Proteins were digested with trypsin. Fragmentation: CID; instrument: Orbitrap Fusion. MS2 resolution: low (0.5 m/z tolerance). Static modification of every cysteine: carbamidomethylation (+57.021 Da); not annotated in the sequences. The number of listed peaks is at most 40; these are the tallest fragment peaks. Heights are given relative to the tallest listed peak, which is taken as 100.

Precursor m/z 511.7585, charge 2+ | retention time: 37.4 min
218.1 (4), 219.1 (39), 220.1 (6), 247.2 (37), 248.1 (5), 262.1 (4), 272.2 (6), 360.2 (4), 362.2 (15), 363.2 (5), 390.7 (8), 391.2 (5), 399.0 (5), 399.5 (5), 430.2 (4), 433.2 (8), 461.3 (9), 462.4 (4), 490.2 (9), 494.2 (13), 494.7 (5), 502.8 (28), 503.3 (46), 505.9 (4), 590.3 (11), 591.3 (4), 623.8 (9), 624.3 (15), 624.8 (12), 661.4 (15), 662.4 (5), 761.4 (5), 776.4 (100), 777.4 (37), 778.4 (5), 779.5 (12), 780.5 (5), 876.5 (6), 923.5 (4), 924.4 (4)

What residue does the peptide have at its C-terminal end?
Lysine (K).

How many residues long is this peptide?
It has 10 residues.

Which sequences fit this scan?
1. VFDAETAAAK, probability 99%

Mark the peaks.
[(218.1, "y2"), (219.1, "a2"), (247.2, "b2"), (272.2, "y3-NH3"), (360.2, "y4"), (362.2, "b3"), (363.2, "b3+i"), (433.2, "b4"), (461.3, "y5"), (502.8, "precursor-H2O(2+)"), (590.3, "y6"), (591.3, "y6+i"), (661.4, "y7"), (662.4, "y7+i"), (776.4, "y8"), (777.4, "y8+i"), (876.5, "b9"), (923.5, "y9")]